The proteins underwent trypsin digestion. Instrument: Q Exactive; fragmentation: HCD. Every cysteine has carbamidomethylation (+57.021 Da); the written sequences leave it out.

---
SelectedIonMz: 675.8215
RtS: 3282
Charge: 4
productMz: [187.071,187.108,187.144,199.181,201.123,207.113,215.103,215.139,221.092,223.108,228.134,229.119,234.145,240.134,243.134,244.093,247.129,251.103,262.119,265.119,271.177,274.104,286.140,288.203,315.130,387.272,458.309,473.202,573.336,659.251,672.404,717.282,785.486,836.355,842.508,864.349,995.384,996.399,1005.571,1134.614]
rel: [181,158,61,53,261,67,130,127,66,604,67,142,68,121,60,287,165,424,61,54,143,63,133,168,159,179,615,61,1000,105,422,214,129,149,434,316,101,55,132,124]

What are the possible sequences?
DTDRDNFMSADQAVEYGLVDAVLR, 99%

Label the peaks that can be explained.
{"y(2)": 288.20, "y(3)": 387.27, "y(4)": 458.31, "y(5)": 573.34, "y(6)": 672.40, "y(7)": 785.49, "y(8)": 842.51, "y(9)": 1005.57, "y(10)": 1134.61, "b(6)": 717.28, "b(7)": 864.35, "b(8)": 995.38, "y(2)-NH3": 271.18, "a(7)": 836.36, "int AD": 187.07, "int VD-CO": 187.11, "int VE-CO": 201.12, "int VD": 215.10, "int YG": 221.09, "int VE": 229.12, "int DQ": 244.09, "int NF": 262.12, "int SAD": 274.10, "int VDA": 286.14, "int ADQ": 315.13}

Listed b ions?
b6, b7 and b8.

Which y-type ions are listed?
y2, y3, y4, y5, y6, y7, y8, y9 and y10.